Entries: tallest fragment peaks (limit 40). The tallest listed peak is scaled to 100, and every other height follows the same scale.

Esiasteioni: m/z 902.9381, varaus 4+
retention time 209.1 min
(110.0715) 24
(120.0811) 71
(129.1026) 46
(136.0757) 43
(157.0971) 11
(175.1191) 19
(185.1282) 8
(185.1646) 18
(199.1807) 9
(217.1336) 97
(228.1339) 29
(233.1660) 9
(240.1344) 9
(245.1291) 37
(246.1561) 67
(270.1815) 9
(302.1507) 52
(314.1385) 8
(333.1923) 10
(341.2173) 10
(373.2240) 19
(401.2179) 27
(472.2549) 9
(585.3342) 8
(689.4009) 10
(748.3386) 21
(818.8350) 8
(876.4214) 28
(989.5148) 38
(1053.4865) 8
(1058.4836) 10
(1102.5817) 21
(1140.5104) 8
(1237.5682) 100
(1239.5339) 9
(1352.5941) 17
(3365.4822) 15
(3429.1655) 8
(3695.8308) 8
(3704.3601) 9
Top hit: PFGVALLFGGVDEKGPQLFHM(+15.99)DPSGTFVQC(+57.02)DAR (prob. 90%)
Mods: oxidation on M21 and carbamidomethylation on C30 | Monoisotopic mass: 3607.7228 Da | Mass error: +0.1 ppm | Intensity explained: 72% | Source protein: Proteasome subunit alpha type-5 (PSMA5, P28066) | Species: Homo sapiens | Order not fixed by the main ion series: P1-F2, L7-F19, H20-M21, G25-F27, V28-D31
Peak assignments:
175.12 y1
246.16 y2
748.34 y6
1053.49 y9
1140.51 y10
1237.57 y11
1352.59 y12
818.84 y14++
245.13 b2
302.15 b3
401.22 b4
472.25 b5
585.33 b6
217.13 a2
373.22 a4
129.10 int(GV-CO)
157.10 int(GV)
185.13 int(AL)
228.13 int(VQ)
341.22 int(GVAL)
110.07 Imm-H
120.08 Imm-F

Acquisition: Species sampled: Homo sapiens. Sample details: strain: HUVEC (primary human umbilical vein endothelial cells); material: endothelial cells; extract: cytoplasmic protein fraction; treatment: untreated control; method: Q Exactive, data-dependent acquisition, label-free. Protease: trypsin. Fragmentation method: HCD.